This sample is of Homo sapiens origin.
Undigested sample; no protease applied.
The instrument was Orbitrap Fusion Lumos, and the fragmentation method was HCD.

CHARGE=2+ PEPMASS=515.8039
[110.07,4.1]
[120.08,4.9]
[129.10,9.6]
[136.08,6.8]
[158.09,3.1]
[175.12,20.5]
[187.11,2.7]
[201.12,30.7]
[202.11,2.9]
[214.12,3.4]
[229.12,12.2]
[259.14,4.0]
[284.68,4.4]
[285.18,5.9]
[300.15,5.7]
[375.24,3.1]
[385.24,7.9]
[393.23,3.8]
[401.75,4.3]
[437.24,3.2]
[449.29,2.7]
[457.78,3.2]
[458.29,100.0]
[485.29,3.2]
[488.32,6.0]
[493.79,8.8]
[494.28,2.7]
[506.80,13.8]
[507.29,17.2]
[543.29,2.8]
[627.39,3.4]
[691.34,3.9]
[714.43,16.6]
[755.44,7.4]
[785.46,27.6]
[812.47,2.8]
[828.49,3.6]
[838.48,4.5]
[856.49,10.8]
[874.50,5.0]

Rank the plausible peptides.
DLASRLVTR (99%)

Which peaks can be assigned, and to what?
158.09,y1-NH3
175.12,y1
201.12,a2
229.12,b2
259.14,y2-NH3
300.15,b3
375.24,y3
393.23,y7-NH3²⁺
401.75,y7²⁺
449.29,y8-H2O²⁺
458.29,y8²⁺
488.32,y4
506.80,p-H2O²⁺
507.29,p-NH3²⁺
543.29,b5
627.39,y5-NH3
714.43,y6-NH3
755.44,b7
785.46,y7-NH3
828.49,a8
838.48,b8-H2O
856.49,b8

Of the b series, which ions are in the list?
b2, b3, b5, b7 and b8.

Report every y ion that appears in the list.
y1, y3, y4, y7 and y8.

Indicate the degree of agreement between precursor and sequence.
The calculated value is m/z 515.8038, and the resulting error is +0.2 ppm.

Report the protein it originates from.
Leucyl-cystinyl aminopeptidase (LNPEP, Q9UIQ6), residues 786 to 794.